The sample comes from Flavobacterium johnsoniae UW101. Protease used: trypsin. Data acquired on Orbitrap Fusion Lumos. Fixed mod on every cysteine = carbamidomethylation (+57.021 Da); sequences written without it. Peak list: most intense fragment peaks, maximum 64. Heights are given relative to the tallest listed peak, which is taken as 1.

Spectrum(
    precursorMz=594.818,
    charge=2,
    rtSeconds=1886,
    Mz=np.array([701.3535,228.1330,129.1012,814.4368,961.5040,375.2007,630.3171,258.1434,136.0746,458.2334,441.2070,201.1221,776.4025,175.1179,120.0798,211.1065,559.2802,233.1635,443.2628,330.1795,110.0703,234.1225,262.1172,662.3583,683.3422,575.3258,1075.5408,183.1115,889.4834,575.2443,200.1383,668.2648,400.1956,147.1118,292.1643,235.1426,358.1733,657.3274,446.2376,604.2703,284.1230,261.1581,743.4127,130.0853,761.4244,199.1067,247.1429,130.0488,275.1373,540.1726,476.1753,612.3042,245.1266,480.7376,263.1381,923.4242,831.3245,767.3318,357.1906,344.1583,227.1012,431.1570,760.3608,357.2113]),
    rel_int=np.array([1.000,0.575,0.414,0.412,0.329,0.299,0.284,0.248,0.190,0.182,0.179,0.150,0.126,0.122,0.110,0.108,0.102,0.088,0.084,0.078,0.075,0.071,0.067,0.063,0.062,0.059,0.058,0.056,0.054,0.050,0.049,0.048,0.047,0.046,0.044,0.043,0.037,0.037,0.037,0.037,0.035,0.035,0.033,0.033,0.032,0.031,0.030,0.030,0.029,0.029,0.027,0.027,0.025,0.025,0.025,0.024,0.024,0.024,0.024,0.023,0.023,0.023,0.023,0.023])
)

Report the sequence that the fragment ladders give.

Neutral mass 1187.621 Da (precursor m/z 594.818, 2+).

y series, read from the C-terminus, starting from water plus a proton (19.018):
y1 175.1179: +156.1001 = R
y(n) 458.2334: +283.1155 = perhaps P + W (order unknown)
y(n) 559.2802: +101.0468 = T
y(n) 630.3171: +71.0369 = A
y(n) 701.3535: +71.0364 = A
y(n) 814.4368: +113.0833 = L/I
y(n) 961.5040: +147.0672 = F
y(n) 1075.5408: +114.0368 = N
From the last y ion up to MH+: 113.09 = L/I

The b series is read from the N-terminus and starts from a proton (1.007):
b2 228.1330: +227.1257 = perhaps A + R, or L/I + N, or Q + V (order unknown)
b3 375.2007: +147.0677 = F

Result: LNFLAAT[283.1155]R, incomplete where a mass is shown. L stands for leucine or isoleucine, which have the same mass.

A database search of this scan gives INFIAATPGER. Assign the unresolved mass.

PGE accounts for the 283.1155 gap (calc. 283.117).
Its calculated mass is 1187.630 Da, and the precursor gives 1187.621.

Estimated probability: 99%
Peak assignments:
ion	m/z
y1 +R	175.12
y4 +PGE	458.23
y5 +T	559.28
y6 +A	630.32
y7 +A	701.35
y8 +I	814.44
y9 +F	961.50
y10 +N	1075.54
b2 +IN	228.13
b3 +F	375.20
y3-NH3	344.16
y4-NH3	441.21
y6-H2O	612.30
y7-H2O	683.34
b2-NH3	211.11
b3-H2O	357.19
b3-NH3	358.17
a2	200.14
internal-TP	199.11
internal-FI-CO	233.16
internal-NF-CO	234.12
internal-FI	261.16
internal-NF	262.12
internal-PGE	284.12
internal-IAAT	357.21
internal-NFIA	446.24
F immonium	120.08